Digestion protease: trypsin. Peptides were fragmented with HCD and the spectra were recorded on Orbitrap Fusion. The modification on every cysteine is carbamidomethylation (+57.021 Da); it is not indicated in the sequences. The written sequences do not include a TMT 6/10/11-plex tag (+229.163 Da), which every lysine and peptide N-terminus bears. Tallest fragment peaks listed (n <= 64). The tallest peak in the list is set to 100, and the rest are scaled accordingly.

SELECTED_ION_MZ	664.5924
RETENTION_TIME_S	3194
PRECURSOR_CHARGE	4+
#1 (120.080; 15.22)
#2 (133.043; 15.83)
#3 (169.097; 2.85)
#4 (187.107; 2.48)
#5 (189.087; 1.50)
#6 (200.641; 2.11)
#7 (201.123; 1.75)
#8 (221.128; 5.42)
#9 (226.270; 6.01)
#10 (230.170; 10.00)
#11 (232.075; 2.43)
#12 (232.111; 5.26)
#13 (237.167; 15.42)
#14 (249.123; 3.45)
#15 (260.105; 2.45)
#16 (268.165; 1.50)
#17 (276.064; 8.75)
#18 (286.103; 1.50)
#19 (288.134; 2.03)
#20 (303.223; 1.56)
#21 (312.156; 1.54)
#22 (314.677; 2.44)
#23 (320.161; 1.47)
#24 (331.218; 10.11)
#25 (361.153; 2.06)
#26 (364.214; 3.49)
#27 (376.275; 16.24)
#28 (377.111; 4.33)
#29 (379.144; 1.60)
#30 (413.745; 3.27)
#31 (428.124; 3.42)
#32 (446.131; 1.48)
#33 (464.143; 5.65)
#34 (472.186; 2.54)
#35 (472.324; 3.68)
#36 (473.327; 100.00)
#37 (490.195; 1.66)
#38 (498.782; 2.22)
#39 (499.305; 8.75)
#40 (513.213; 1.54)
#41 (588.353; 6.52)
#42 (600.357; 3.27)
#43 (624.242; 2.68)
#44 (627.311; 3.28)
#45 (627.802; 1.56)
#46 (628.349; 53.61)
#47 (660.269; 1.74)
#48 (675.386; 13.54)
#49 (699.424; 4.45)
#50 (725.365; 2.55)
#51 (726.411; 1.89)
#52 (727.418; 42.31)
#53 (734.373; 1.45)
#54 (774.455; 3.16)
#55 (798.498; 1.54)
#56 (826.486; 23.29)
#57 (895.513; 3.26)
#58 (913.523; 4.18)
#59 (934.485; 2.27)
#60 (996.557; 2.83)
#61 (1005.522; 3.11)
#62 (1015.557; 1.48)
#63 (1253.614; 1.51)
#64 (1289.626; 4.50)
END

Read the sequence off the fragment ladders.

The precursor has m/z 664.5924 and charge 4+, which gives a neutral mass of 2654.340 Da.

y series, reading in from the C-terminus, initial value water plus a proton (19.018):
y1 376.275: +357.257 = K(+229.16)
y2 473.327: +97.052 = P
y3 588.353: +115.026 = D
y4 675.386: +87.033 = S
y5 774.455: +99.069 = V
y6 934.485: +160.030 = C(+57.02)
y7 1005.522: +71.037 = A
Step from the final y ion to the whole peptide (MH+): 1649.83 = a gap that this step does not resolve

b ions: N-terminus first, starting mass one proton (1.007):
b1 331.218: +330.211 = T with the terminal +229.16
b3 499.305: +168.087 = a gap that fits A + P (order open)
b4 628.349: +129.044 = E
b5 727.418: +99.069 = V
b6 826.486: +99.068 = V
b7 913.523: +87.037 = S
b 1289.626: +376.103 = a gap that this step does not resolve

Joining the ladders at b 1289.626 and y 1005.522: 361.21 = a gap that this step does not resolve

These steps get as far as T<gap 168.087>EVVS<gap 376.103><gap 361.21>ACVSDPK, leaving the gaps open.

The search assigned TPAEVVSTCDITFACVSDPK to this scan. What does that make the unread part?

PA weighs 168.090, for the gap of 168.087.
TC(cam)D weighs 376.105, for the gap of 376.103.
ITF weighs 361.200, for the gap of 361.21.
Whole peptide: calculated 2654.334 Da, measured 2654.340.

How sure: near certain, 99%
Matched peaks:
m/z 473.327: y2+
m/z 628.349: b4+
m/z 727.418: b5+
m/z 826.486: b6+
m/z 376.275: y1+
m/z 133.043: C(cam) immonium
m/z 237.167: y2++
m/z 120.080: F immonium
m/z 675.386: y4+
m/z 331.218: b1+
m/z 230.170: intact tag
m/z 499.305: b3+
m/z 276.064: int(CD)
m/z 588.353: y3+
m/z 464.143: int(STCD)
m/z 221.128: int(TF-CO)
m/z 232.111: int(CV-CO)
m/z 1289.626: b10+
m/z 699.424: a5+
m/z 377.111: int(TCD)
m/z 913.523: b7+
m/z 249.123: int(TF)
m/z 600.357: a4+
m/z 895.513: b7-H2O+
m/z 774.455: y5+
m/z 1005.522: y7+
m/z 169.097: int(PA)
m/z 996.557: b8-H2O+
m/z 187.107: int(VS)
m/z 260.105: int(CV)
m/z 232.075: int(AC)
m/z 934.485: y6+
m/z 490.195: int(TCDI)
m/z 379.144: int(FAC)
m/z 303.223: a1+
m/z 189.087: int(ST)
m/z 320.161: int(TFA)